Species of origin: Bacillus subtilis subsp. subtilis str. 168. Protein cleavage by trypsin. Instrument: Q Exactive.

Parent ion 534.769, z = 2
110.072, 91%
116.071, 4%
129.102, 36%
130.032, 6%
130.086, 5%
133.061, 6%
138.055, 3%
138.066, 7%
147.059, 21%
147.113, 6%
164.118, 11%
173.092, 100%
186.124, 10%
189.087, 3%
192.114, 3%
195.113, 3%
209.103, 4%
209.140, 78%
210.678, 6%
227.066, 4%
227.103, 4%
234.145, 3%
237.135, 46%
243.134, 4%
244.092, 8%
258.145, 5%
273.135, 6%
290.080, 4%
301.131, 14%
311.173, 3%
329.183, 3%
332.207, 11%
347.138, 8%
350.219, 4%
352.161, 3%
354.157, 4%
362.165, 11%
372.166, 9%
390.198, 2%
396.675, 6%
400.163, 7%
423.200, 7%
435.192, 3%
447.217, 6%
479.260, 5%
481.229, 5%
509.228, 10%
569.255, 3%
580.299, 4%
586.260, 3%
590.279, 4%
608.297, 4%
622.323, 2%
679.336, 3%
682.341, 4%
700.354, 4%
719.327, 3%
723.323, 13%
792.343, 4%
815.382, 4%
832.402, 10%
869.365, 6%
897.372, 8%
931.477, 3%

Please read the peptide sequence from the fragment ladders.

The precursor at m/z 534.769 with charge 2+ has a neutral mass of 1067.523 Da.

Beginning at water plus a proton (19.018), read the y ions from the C-terminus:
y1 133.061: +114.043 = N
y3 390.198: +257.137 = a mass that would fit E + K, or R + T
y4 447.217: +57.019 = G
y5 590.279: +143.062 = E(+14.02)
y6 719.327: +129.048 = E
y7 832.402: +113.075 = L/I
y8 931.477: +99.075 = V
The whole peptide (MH+) lies 137.05 above the last y ion, matching H

The b-ion series, read from the N-terminus, with a start of 1.007 (one proton):
b2 237.135: +236.128 = a mass that would fit H + V
b3 350.219: +113.084 = L/I
b4 479.260: +129.041 = E
b5 622.323: +143.063 = E(+14.02)
b6 679.336: +57.013 = G
What is left from the last b ion to MH+ less water: 371.18 = an unresolved gap

Putting the steps together: HVLEE(+14.02)G[gap 257.137]N. This is not a full sequence. I and L are not distinguished.

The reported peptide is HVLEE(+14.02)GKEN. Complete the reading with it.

- KE: calculated 257.138, observed 257.137
Its calculated mass is 1067.525 Da, and the precursor gives 1067.523.

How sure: 90%
Assigned peaks:
* 110.072 = imm. H
* 209.140 = a2
* 237.135 = b2
* 332.207 = b3-H2O
* 832.402 = y7
* 186.124 = internal-GK
* 244.092 = y2-H2O
* 133.061 = y1
* 447.217 = y4
* 479.260 = b4
* 258.145 = internal-KE
* 350.219 = b3
* 590.279 = y5
* 243.134 = internal-LE
* 815.382 = y7-NH3
* 719.327 = y6
* 329.183 = internal-E(+14.02)GK
* 311.173 = internal-E(+14.02)GK-H2O
* 679.336 = b6
* 931.477 = y8
* 622.323 = b5
* 390.198 = y3